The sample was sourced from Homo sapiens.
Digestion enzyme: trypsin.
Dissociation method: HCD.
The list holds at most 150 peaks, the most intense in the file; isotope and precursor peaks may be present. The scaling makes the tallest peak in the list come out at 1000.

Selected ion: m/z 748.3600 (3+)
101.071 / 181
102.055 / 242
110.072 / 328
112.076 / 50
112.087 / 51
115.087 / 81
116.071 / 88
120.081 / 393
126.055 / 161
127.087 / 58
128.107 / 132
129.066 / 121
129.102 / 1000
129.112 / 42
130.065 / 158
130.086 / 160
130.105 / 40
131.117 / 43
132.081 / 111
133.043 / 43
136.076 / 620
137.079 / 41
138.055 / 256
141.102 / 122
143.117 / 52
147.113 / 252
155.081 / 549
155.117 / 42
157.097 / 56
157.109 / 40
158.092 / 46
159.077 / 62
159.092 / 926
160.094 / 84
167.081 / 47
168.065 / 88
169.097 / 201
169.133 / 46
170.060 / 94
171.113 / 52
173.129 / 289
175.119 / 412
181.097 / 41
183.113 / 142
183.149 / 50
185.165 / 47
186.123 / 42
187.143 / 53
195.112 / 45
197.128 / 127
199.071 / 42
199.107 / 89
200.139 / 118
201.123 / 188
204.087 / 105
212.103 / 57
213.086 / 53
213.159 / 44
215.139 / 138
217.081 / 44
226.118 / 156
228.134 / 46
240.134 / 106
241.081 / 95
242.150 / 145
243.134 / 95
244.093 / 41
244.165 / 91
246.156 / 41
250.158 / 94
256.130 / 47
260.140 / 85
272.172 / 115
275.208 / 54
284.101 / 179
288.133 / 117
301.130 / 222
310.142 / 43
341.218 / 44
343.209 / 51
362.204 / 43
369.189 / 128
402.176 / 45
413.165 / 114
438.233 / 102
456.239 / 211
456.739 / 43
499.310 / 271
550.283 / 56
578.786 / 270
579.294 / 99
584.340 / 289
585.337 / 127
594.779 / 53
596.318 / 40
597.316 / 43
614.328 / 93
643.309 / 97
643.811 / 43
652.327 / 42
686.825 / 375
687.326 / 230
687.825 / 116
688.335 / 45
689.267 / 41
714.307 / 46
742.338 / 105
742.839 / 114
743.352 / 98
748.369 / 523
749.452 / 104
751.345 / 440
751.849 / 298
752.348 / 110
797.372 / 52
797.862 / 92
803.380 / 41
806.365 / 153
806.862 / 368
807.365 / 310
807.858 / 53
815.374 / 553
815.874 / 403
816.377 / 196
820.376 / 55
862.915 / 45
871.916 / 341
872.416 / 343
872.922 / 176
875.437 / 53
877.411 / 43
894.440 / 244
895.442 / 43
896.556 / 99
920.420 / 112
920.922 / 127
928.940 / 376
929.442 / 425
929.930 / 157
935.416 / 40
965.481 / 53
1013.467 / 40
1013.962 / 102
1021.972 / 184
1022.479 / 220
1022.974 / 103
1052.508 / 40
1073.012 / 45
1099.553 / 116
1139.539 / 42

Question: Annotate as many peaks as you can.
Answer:
175.119 y1
272.172 y2
343.209 y3
499.310 y4
250.158 y4^2
456.239 y8^2
578.786 y11^2
643.309 y12^2
686.825 y13^2
751.345 y14^2
815.374 y15^2
871.916 y16^2
928.940 y17^2
1021.972 y18^2
201.123 b2
614.328 b5
157.109 y1-H2O
158.092 y1-NH3
894.440 y8-NH3
965.481 y9-NH3
1052.508 y10-NH3
1139.539 y11-NH3
742.338 y14-H2O^2
742.839 y14-NH3^2
806.365 y15-H2O^2
806.862 y15-NH3^2
862.915 y16-H2O^2
920.420 y17-NH3^2
1013.467 y18-NH3^2
183.113 b2-H2O
369.189 b3-H2O
596.318 b5-H2O
173.129 a2
141.102 internal AP-CO
159.077 internal SA
169.097 internal AP
199.071 internal ES-H2O
200.139 internal NL-CO
217.081 internal ES
228.134 internal NL
240.134 internal APA
242.150 internal LQ
256.130 internal SAP
260.140 internal TW-CO
288.133 internal TW
301.130 internal WN
402.176 internal TWN
413.165 internal PAED
101.071 immonium Q
102.055 immonium E
112.087 immonium R-NH3
129.112 immonium R
159.092 immonium W
160.094 immonium W+i
456.739 y8^2+i
643.811 y12^2+i
687.326 y13^2+i
687.825 y13^2+2i
751.849 y14^2+i
752.348 y14^2+2i
807.365 y15-NH3^2+i
815.874 y15^2+i
816.377 y15^2+2i
872.416 y16^2+i
872.922 y16^2+2i
895.442 y8-NH3+i
920.922 y17-NH3^2+i
929.442 y17^2+i
1022.479 y18^2+i
1022.974 y18^2+2i

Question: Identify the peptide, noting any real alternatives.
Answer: VTWNLQESESSAPAEDRAPR (99%)